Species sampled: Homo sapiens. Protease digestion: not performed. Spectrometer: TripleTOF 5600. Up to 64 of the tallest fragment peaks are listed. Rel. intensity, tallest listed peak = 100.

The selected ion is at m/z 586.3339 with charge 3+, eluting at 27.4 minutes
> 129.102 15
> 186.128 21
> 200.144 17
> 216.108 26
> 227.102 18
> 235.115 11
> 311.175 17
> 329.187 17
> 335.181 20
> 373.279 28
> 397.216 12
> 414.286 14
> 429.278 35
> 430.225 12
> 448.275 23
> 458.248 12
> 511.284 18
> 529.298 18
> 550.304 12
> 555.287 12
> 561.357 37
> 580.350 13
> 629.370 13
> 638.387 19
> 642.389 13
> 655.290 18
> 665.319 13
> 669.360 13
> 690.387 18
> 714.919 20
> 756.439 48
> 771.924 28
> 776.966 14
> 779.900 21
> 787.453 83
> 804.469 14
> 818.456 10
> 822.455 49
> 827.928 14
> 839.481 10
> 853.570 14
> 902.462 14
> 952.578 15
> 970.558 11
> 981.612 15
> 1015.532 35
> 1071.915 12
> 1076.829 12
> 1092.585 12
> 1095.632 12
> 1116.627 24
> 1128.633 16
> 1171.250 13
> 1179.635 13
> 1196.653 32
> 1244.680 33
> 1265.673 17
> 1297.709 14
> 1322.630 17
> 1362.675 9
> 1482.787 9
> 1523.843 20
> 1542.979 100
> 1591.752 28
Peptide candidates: {"ITNIAKTIDPELLGKM": "99%"}
PTMs: none
Chemical formula: C78H137N19O24S
Share of listed intensity explained: 33%
Backbone bonds with an ion: 11 of 15
Organism: Homo sapiens
Marked peaks: 311.175 [b3-H2O]; 329.187 [b3]; 335.181 [y3]; 638.387 [int. PELLGK]; 690.387 [y6]; 714.919 [y13²⁺]; 771.924 [y14²⁺]; 787.453 [y7]; 804.469 [b15²⁺]; 822.455 [y15²⁺]; 902.462 [y8]; 970.558 [b9]; 1015.532 [y9]; 1179.635 [b11-NH3]; 1196.653 [b11]; 1244.680 [y11]; 1297.709 [y12-H2O]